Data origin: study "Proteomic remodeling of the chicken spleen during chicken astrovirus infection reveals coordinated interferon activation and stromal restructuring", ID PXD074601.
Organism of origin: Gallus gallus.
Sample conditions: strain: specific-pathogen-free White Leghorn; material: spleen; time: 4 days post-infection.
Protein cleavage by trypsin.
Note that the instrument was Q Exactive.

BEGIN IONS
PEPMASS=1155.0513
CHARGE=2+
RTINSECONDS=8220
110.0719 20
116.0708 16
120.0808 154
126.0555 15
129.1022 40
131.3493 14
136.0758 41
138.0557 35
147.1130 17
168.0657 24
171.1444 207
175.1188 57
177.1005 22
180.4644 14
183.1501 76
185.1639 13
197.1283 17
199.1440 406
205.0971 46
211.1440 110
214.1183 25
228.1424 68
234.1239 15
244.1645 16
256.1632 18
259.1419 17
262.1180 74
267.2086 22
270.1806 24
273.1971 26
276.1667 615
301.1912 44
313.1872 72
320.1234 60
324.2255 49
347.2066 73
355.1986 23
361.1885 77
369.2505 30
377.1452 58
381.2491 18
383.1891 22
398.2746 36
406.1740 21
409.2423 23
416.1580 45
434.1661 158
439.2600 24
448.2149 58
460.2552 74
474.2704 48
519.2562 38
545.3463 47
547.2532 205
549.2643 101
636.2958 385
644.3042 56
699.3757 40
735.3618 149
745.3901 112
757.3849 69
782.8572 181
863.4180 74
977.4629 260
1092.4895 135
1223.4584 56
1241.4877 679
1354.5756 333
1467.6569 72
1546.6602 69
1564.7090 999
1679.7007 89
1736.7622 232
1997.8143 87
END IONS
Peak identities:
mz,ion
175.1188,y1 +R
276.1667,y2 +T
448.2149,y4 +GD
549.2643,y5 +T
636.2958,y6 +S
735.3618,y7 +V
863.4180,y8 +Q
977.4629,y9 +N
1092.4895,y10 +D
1241.4877,y11 +C(mmts)
1354.5756,y12 +I
1467.6569,y13 +L
1564.7090,y14 +P
782.8572,y14^2+
1736.7622,y16 +GD
199.1440,b2 +VV
369.2505,b4 +IG
745.3901,b8
259.1419,y2-NH3
177.1005,internal GF-CO
183.1501,internal PL-CO
205.0971,internal GF
211.1440,internal PL
262.1180,internal GGF
270.1806,internal VIG
320.1234,internal FGD
324.2255,internal PLI
377.1452,internal GFGD
383.1891,internal GDPL
120.0808,immonium F
Best match: VVIGGFGDPLIC(mmts)DNQVSTGDTR, 0.99
PTMs: methylthio (MMTS) blocking on C12
Precursor error: +2.3 ppm
Intensity explained: 72%
Bonds covered: 16 of 21
Taxon: Gallus gallus